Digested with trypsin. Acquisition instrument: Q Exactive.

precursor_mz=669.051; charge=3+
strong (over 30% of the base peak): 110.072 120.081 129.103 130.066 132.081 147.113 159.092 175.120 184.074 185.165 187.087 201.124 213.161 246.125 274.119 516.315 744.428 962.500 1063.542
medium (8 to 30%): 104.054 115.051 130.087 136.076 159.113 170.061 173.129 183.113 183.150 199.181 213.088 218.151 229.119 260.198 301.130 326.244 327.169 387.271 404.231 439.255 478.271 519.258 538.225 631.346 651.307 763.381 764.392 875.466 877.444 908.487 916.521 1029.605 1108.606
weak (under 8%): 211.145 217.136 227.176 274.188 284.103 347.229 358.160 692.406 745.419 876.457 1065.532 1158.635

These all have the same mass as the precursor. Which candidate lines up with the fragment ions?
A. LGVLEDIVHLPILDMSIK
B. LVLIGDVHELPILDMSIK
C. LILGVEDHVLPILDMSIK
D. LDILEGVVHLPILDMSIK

B, peptide LVLIGDVHELPILDMSIK.

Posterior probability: 99%
Interpreted peaks:
* 185.165 = a2
* 213.161 = b2
* 129.103 = y1-H2O
* 110.072 = Imm-H
* 147.113 = y1
* 916.521 = y8
* 130.087 = y1-NH3
* 104.054 = Imm-M
* 478.271 = y4
* 1029.605 = y9
* 439.255 = internal PILD
* 326.244 = b3
* 260.198 = y2
* 1158.635 = y10
* 347.229 = y3